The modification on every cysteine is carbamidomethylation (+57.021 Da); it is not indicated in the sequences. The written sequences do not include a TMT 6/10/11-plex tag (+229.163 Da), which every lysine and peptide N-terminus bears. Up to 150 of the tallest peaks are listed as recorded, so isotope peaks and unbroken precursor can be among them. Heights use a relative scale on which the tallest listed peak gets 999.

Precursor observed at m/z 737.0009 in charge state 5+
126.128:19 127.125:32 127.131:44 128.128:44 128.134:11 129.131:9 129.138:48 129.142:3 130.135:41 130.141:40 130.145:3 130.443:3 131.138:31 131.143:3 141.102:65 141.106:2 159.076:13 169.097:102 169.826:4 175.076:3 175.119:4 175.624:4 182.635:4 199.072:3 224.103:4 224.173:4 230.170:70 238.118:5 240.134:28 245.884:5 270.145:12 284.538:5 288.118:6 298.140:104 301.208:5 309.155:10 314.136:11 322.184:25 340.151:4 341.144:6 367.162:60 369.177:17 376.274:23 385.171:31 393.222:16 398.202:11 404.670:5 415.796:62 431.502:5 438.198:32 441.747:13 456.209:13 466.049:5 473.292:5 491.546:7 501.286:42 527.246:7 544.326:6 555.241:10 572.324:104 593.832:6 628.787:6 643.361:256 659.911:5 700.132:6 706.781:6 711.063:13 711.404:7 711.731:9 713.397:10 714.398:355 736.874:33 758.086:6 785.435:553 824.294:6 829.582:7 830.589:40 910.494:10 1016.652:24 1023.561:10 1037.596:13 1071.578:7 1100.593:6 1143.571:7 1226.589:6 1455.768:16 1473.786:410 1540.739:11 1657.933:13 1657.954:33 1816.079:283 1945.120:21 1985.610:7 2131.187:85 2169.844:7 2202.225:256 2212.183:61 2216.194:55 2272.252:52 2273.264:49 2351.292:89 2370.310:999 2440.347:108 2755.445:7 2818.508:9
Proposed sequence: AAEAAAAPAESAAPAAGEEPSKEEGEPKK, very strong
Molecular formula: C148[13C]16H266N36[15N]4O54
Monoisotopic mass: 3679.9716 Da
Explained intensity: 75%
Bond coverage: 14 of 28
Stretches of unproven order: A2-E3, P8-A13, P14-A15, G17-E18, P20-E24, G25-E26, P27-K28
Peak annotations: [(126.128, "reporter"), (127.125, "reporter"), (127.131, "reporter"), (128.128, "reporter"), (128.134, "reporter"), (129.131, "reporter"), (129.138, "reporter"), (129.142, "reporter"), (130.135, "reporter"), (130.141, "reporter"), (130.145, "reporter"), (131.138, "reporter"), (131.143, "reporter"), (141.102, "int. AP-CO"), (159.076, "int. SA"), (169.097, "int. AP"), (230.170, "cleaved tag"), (240.134, "int. AAP"), (288.118, "int. AES"), (298.140, "int. PAE"), (301.208, "b1"), (314.136, "int. EPS"), (369.177, "int. APAE"), (376.274, "y1"), (385.171, "int. PAES"), (415.796, "y3^2"), (456.209, "int. PAESA"), (473.292, "a3"), (501.286, "b3"), (527.246, "int. PAESAA"), (544.326, "a4"), (555.241, "int. PAAGEE"), (572.324, "b4"), (643.361, "b5"), (711.063, "y13^3"), (711.404, "y13^3 M+1"), (714.398, "b6"), (785.435, "b7"), (830.589, "y3"), (1016.652, "y5"), (1816.079, "y10"), (1945.120, "y11"), (2131.187, "y13"), (2202.225, "y14"), (2370.310, "y16")]

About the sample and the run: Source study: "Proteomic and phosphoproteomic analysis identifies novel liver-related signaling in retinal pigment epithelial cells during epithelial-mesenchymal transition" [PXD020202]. Organism of origin: Homo sapiens. Sample conditions: strain: hiPSC-derived retinal pigment epithelium (from IMR-90 fibroblast iPSCs); material: cells. Proteins were proteolysed with trypsin. Spectra were acquired on Q Exactive. Note that fragments of known charge are reported as if singly charged.